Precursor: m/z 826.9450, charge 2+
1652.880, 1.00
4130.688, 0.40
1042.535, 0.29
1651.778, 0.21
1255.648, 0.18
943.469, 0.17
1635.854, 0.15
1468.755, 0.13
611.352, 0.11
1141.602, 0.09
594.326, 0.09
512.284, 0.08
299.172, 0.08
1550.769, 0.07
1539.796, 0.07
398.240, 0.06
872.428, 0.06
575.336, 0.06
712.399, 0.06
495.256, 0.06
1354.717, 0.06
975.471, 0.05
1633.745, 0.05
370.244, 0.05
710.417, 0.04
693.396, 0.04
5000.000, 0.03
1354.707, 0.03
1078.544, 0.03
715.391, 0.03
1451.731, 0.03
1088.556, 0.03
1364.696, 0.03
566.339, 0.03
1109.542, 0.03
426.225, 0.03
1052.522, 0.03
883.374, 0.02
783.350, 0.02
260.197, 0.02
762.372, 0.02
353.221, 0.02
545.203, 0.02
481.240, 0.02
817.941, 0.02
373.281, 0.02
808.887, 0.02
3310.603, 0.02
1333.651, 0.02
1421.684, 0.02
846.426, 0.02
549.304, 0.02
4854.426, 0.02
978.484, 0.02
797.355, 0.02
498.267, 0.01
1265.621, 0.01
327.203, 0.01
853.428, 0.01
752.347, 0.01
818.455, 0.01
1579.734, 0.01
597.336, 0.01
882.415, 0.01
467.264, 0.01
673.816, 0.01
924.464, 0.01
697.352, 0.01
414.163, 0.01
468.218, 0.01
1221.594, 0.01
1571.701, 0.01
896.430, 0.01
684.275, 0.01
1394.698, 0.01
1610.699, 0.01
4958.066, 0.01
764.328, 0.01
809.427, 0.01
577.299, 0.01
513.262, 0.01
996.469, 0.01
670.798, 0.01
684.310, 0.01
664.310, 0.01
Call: LANVNVVAC(+57.02)HSDLLK, 99%
Chemical formula: C71H121N21O22S; Calculated mass: 1651.8716 Da; Backbone bonds with an ion: 12 of 14
Annotated peaks:
* 260.197 = y2
* 299.172 = b3
* 370.244 = a4
* 373.281 = y3
* 398.240 = b4
* 495.256 = b5-NH3
* 512.284 = b5
* 513.262 = y9-NH3²⁺
* 575.336 = y5
* 594.326 = b6-NH3
* 611.352 = b6
* 693.396 = b7-NH3
* 697.352 = b13²⁺
* 710.417 = b7
* 712.399 = y6
* 817.941 = p-H2O²⁺
* 872.428 = y7
* 924.464 = b9-NH3
* 943.469 = y8
* 1042.535 = y9
* 1078.544 = b10
* 1141.602 = y10
* 1255.648 = y11
* 1354.717 = y12
* 1451.731 = y13-NH3
* 1468.755 = y13
* 1539.796 = y14
* 1652.880 = p

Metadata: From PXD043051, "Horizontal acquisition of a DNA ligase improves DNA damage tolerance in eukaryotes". This one is from Adineta vaga. Recorded for this sample: material: whole animal soluble protein extract. The protein sample was treated with trypsin for digestion. Tandem mass spectra were obtained on timsTOF Pro.